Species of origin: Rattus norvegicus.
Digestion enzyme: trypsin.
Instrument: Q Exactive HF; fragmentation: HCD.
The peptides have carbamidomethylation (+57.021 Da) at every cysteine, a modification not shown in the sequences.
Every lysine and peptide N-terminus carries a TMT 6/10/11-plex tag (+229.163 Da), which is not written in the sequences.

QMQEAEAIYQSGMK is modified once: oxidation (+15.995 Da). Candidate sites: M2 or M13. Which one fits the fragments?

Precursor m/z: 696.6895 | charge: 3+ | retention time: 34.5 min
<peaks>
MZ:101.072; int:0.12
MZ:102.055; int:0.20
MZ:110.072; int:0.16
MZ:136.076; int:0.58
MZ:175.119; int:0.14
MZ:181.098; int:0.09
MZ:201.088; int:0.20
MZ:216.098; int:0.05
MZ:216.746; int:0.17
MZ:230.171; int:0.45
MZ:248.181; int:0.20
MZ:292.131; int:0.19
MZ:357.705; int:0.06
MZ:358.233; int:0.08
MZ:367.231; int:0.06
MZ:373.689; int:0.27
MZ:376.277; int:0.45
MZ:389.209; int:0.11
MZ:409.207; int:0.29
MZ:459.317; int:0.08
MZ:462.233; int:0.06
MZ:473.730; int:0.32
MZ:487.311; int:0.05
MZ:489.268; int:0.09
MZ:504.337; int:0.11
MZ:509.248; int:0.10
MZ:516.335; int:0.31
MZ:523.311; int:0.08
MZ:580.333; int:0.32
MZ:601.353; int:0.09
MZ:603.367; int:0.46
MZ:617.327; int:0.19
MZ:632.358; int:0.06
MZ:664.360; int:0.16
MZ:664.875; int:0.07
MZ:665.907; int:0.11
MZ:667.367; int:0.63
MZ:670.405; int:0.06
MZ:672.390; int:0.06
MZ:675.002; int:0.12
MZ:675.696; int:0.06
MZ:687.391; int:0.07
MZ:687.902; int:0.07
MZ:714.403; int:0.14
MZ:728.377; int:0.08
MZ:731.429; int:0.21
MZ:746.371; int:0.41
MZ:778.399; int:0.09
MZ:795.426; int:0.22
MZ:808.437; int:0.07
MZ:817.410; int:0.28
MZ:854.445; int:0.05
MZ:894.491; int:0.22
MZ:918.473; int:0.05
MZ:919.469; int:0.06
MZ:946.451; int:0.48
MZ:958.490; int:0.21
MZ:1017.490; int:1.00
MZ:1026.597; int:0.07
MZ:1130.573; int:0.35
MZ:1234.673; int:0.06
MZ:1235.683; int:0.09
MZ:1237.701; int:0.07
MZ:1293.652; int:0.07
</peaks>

The modification sits at M13, so the peptide is QMQEAEAIYQSGM(ox)K. For y4 at 667.367, b6 at 946.451 and b7 at 1017.490, M13 gives a match and placement on M2 gives none.

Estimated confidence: very high
Peak assignments:
  376.277 y1
  523.311 y2
  580.333 y3
  667.367 y4
  795.426 y5
  958.490 y6
  358.233 b1
  489.268 b2
  617.327 b3
  746.371 b4
  817.410 b5
  946.451 b6
  1017.490 b7
  1130.573 b8
  459.317 y2-CH4SO
  516.335 y3-CH4SO
  603.367 y4-CH4SO
  731.429 y5-CH4SO
  778.399 y5-NH3
  389.209 y5-H2O++
  894.491 y6-CH4SO
  201.088 internal EA
  216.098 internal QS
  292.131 internal YQ
  101.072 immonium Q
  102.055 immonium E
  136.076 immonium Y
  230.171 whole tag